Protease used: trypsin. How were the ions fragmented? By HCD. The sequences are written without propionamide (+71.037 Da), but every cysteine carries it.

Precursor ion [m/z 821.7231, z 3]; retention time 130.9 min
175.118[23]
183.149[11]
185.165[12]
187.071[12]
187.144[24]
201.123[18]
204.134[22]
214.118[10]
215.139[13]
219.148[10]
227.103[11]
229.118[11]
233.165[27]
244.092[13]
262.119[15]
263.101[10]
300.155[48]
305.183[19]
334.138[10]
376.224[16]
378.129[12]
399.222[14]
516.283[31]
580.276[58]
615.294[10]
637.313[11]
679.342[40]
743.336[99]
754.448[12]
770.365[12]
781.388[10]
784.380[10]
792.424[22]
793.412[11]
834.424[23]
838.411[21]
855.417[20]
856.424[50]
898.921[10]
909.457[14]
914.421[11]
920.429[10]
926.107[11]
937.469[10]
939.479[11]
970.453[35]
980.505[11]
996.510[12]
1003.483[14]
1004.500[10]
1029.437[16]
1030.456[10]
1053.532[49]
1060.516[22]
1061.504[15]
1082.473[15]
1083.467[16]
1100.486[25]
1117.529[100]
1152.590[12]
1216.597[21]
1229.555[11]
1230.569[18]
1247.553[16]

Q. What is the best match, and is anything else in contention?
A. ADLVDTNGAGDAFVGGFLYGM(+15.99)ATGK
Match confidence: very strong
Lower-ranked matches: n/a

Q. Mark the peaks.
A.
| m/z | ion |
|---|---|
| 187.071 | b2+ |
| 201.123 | DL-CO internal |
| 204.134 | y2+ |
| 214.118 | VGG internal |
| 229.118 | DL internal |
| 244.092 | AGD internal |
| 262.119 | GGF internal |
| 300.155 | b3+ |
| 305.183 | y3+ |
| 334.138 | DAF internal |
| 376.224 | y4+ |
| 399.222 | b4+ |
| 580.276 | y6+ |
| 615.294 | b6+ |
| 679.342 | y7-CH4SO+ |
| 743.336 | y7+ |
| 792.424 | y8-CH4SO+ |
| 838.411 | y8-H2O+ |
| 856.424 | y8+ |
| 914.421 | b10+ |
| 996.510 | y10-CH4SO+ |
| 1003.483 | y9+ |
| 1029.437 | b11+ |
| 1053.532 | y11-CH4SO+ |
| 1060.516 | y10+ |
| 1082.473 | b12-H2O+ |
| 1083.467 | b12-NH3+ |
| 1100.486 | b12+ |
| 1117.529 | y11+ |
| 1216.597 | y12+ |
| 1229.555 | b13-H2O+ |
| 1247.553 | b13+ |

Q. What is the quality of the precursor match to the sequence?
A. Since the calculated m/z is 821.7214, the error works out to +2.1 ppm.

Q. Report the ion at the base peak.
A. The annotation at m/z 1117.529 is y11+, which stands for the last 11 residues (GGFLYGMATGK), charge 1+.

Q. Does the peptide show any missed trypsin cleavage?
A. The peptide contains none.